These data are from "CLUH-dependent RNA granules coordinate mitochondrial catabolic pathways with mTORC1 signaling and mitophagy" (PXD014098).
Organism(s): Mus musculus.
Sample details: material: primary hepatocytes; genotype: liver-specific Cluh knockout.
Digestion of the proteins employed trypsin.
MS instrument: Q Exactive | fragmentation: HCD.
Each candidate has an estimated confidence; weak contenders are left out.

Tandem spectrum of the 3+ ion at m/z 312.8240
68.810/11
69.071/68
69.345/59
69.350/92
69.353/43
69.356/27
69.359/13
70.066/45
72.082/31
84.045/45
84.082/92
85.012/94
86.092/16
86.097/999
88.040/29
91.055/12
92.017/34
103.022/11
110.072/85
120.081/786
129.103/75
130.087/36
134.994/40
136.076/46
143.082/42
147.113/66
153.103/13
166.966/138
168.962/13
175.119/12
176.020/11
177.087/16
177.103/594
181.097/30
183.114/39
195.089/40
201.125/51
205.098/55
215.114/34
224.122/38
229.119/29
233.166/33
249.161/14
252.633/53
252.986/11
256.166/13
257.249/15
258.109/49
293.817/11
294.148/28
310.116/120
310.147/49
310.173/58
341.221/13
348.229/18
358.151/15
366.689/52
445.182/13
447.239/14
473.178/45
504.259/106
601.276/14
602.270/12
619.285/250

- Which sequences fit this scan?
  * GFIDGHYK: 99%

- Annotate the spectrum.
  m/z 84.082: K-NH3 immonium
m/z 86.097: L/I immonium
m/z 88.040: D immonium
m/z 110.072: H immonium
m/z 120.081: F immonium
m/z 129.103: y1-H2O
m/z 130.087: y1-NH3
m/z 136.076: Y immonium
m/z 147.113: y1
m/z 177.103: a2
m/z 195.089: int. GH
m/z 201.125: int. ID-CO
m/z 205.098: b2
m/z 224.122: y3 2+
m/z 229.119: int. ID
m/z 252.633: y4 2+
m/z 293.817: y7 3+
m/z 310.116: int. DGH
m/z 310.147: y5 2+
m/z 358.151: int. GHY
m/z 366.689: y6 2+
m/z 447.239: y3
m/z 473.178: int. DGHY
m/z 504.259: y4
m/z 601.276: y5-H2O
m/z 619.285: y5